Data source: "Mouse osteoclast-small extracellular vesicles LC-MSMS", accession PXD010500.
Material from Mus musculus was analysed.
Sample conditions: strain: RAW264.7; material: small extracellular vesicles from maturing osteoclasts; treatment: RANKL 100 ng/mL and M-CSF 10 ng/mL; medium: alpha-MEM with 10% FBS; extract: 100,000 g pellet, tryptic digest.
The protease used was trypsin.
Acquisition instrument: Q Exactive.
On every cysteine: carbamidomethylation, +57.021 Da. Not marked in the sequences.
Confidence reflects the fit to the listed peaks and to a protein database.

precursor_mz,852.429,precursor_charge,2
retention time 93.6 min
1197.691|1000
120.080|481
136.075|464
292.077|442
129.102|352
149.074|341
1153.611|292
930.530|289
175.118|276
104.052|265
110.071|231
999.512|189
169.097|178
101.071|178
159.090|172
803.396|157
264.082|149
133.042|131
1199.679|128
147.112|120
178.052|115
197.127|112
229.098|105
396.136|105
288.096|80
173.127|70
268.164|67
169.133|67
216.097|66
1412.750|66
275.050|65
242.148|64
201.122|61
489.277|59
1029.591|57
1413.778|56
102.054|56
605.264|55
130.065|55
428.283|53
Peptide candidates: {"MCSQPAVSQLLSNIR": "probable, 90%"}
Modifications: only the fixed ones
Monoisotopic mass: 1702.8495 Da
Intensity explained: 40%
Annotated peaks:
y1 175.118
y4 489.277
y8 930.530
y9 1029.591
y11 1197.691
b2 292.077
a2 264.082
int. PAV 268.164
imm Q 101.071
imm M 104.052
imm C(cam) 133.042